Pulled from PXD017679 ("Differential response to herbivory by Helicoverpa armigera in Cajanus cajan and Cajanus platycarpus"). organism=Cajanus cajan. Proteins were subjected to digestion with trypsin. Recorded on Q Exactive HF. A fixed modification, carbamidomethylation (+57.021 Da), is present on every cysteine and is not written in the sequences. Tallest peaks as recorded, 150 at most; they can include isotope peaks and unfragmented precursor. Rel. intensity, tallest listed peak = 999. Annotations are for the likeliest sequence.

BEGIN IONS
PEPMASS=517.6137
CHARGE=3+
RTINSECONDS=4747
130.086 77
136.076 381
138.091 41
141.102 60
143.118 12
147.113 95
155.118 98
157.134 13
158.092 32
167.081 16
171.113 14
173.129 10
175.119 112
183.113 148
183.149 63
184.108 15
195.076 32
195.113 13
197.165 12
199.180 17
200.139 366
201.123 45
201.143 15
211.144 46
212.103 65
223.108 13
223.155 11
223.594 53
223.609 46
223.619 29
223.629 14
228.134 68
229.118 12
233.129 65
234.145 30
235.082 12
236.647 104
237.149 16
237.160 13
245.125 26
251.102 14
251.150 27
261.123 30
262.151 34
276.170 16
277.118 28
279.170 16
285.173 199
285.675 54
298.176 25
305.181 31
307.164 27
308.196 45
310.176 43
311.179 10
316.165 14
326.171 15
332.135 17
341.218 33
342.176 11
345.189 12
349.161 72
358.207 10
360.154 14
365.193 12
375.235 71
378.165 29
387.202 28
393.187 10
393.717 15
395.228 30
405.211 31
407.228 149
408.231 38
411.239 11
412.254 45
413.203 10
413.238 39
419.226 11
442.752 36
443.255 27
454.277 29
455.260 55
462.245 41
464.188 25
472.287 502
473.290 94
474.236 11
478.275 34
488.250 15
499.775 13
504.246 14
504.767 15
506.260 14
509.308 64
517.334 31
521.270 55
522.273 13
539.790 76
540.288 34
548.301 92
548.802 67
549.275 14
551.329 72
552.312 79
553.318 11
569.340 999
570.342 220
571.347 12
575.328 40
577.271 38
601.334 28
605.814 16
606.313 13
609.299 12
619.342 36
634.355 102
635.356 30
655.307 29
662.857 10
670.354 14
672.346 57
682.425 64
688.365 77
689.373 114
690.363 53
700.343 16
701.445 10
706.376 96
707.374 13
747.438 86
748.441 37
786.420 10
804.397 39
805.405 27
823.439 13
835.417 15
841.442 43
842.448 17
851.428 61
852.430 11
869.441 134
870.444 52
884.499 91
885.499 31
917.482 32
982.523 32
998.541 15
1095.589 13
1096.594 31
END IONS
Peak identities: [(147.113, "y1"), (310.176, "y2"), (407.228, "y3"), (521.270, "y4"), (634.355, "y5"), (747.438, "y6"), (884.499, "y7"), (442.752, "y7^2+"), (998.541, "y8"), (499.775, "y8^2+"), (1095.589, "y9"), (548.301, "y9^2+"), (605.814, "y10^2+"), (228.134, "b2"), (341.218, "b3"), (804.397, "b7"), (917.482, "b8"), (130.086, "y1-NH3"), (504.246, "y4-NH3"), (539.790, "y9-NH3^2+"), (200.139, "a2"), (326.171, "internal LDP"), (349.161, "internal PNH"), (365.193, "internal NHI"), (462.245, "internal PNHI"), (464.188, "internal DPNH"), (478.275, "internal NHIL"), (488.250, "internal LNPY"), (575.328, "internal PNHIL"), (689.373, "internal PNHILN"), (136.076, "Imm-Y"), (201.143, "a2 isotope"), (311.179, "y2 isotope"), (408.231, "y3 isotope"), (443.255, "y7^2+ isotope"), (522.273, "y4 isotope"), (540.288, "y9-NH3^2+ isotope"), (548.802, "y9^2+ isotope"), (606.313, "y10^2+ isotope"), (635.356, "y5 isotope"), (748.441, "y6 isotope"), (805.405, "b7 isotope"), (885.499, "y7 isotope")]
Peptide: NLLDPNHILNPYK
How sure: confident, 99%
Next best: none
Mods: none
Elemental formula: C71H111N19O20
Monoisotopic mass: 1549.8253 Da
Bond coverage: 11 of 12
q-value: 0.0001
Protein: D-2-hydroxyglutarate dehydrogenase, mitochondrial (KK1_013216, A0A151TIM3)
Species: Cajanus cajan
Observed mass: 1549.819 Da
Residues whose order the peaks leave open: N1-L2
Another precursor seems to contribute: KFETLSYLPPLSR (3+, m/z 517.63): y1 175.119, y2 262.151, b2 276.170, y3 375.235, b3 405.211, y4 472.287, b4 506.260, y5 569.340, b5 619.342, y6 682.425, b6 706.376, b7 869.441, b8 982.523